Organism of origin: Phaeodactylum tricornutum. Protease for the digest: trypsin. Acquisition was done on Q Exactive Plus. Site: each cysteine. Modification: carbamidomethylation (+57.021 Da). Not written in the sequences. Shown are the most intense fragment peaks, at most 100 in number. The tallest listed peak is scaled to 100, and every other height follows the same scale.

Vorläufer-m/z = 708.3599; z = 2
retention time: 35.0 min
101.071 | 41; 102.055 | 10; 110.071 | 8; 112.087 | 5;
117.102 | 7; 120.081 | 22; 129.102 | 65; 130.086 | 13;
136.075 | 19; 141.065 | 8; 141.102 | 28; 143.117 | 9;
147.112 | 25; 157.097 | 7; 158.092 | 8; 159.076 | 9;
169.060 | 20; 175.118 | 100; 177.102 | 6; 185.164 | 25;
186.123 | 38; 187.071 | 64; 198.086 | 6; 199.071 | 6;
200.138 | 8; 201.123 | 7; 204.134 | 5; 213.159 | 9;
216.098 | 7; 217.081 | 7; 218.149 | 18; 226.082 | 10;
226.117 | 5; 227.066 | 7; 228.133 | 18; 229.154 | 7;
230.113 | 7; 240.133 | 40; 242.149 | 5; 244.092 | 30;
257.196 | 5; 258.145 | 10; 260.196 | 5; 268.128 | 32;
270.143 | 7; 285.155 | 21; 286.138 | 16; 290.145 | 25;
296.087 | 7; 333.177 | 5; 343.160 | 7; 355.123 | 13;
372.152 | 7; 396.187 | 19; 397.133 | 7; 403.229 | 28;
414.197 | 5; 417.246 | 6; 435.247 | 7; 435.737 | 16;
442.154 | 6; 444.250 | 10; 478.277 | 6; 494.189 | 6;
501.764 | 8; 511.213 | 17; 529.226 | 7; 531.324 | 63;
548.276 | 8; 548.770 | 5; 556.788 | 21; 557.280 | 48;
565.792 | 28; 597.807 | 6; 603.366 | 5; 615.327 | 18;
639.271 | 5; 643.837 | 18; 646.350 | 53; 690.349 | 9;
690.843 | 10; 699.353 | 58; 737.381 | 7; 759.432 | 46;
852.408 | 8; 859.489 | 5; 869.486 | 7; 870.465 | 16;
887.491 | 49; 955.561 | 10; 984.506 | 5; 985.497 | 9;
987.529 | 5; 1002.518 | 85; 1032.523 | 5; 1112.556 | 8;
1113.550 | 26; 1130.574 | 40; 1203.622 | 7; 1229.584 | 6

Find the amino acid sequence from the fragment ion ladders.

At charge 2+, a precursor m/z of 708.3599 gives a neutral mass of 1414.705 Da.

y series, reading in from the C-terminus, initial value water plus a proton (19.018):
y1 175.118: +156.100 = R
y2 290.145: +115.027 = D
y3 403.229: +113.084 = L/I
y4 531.324: +128.095 = K
y5 646.350: +115.026 = D
y6 759.432: +113.082 = L/I
y7 887.491: +128.059 = Q
y8 1002.518: +115.027 = D
y9 1130.574: +128.056 = Q
MH+ exceeds the last y ion by 285.14, corresponding to a gap consistent with E + R, or V + W

b-ion ladder, read starting at the N-terminus, from a single proton (1.007):
b 187.071: +186.064 = a gap consistent with W, or A + D, or E + G
b 286.138: +99.067 = V
b 414.197: +128.059 = Q
b 529.226: +115.029 = D

These steps get as far as [gap 186.064]VQDQLDKLDR, leaving the gaps open. I and L are not distinguished.

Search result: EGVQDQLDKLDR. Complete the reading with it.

186.064 = EG (calculated 186.064)
Total: 1414.705 Da calculated, 1414.705 Da from the precursor.

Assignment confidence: confident, 99%
Peaks accounted for: 175.118 is y1+; 1002.518 is y8+; 129.102 is int(GV-CO); 187.071 is b2+; 531.324 is y4+; 699.353 is parent-H2O++; 646.350 is y5+; 887.491 is y7+; 557.280 is y9-NH3++; 759.432 is y6+; 101.071 is Q immonium; 1130.574 is y9+; 268.128 is b3-H2O+; 244.092 is int(QD); 403.229 is y3+; 565.792 is y9++; 1113.550 is y9-NH3+; 290.145 is y2+; 285.155 is int(GVQ); 556.788 is y9-H2O++; 169.060 is b2-H2O+; 396.187 is b4-H2O+; 643.837 is y11++; 615.327 is y10++; 228.133 is int(VQ); 511.213 is b5-H2O+; 870.465 is y7-NH3+; 435.737 is y7-NH3++; 286.138 is b3+; 102.055 is a1+; 444.250 is y7++; 258.145 is a3+; 159.076 is a2+; 985.497 is y8-NH3+; 501.764 is y8++; 1112.556 is y9-H2O+; 158.092 is y1-NH3+; 200.138 is int(VQ-CO); 435.247 is y7-H2O++; 343.160 is int(VQD); 869.486 is y7-H2O+; 216.098 is int(QD-CO); 157.097 is int(GV); 529.226 is b5+; 372.152 is int(QDQ); 242.149 is int(QL); 414.197 is b4+; 112.087 is R-NH3 immonium; 639.271 is b6-H2O+; 984.506 is y8-H2O+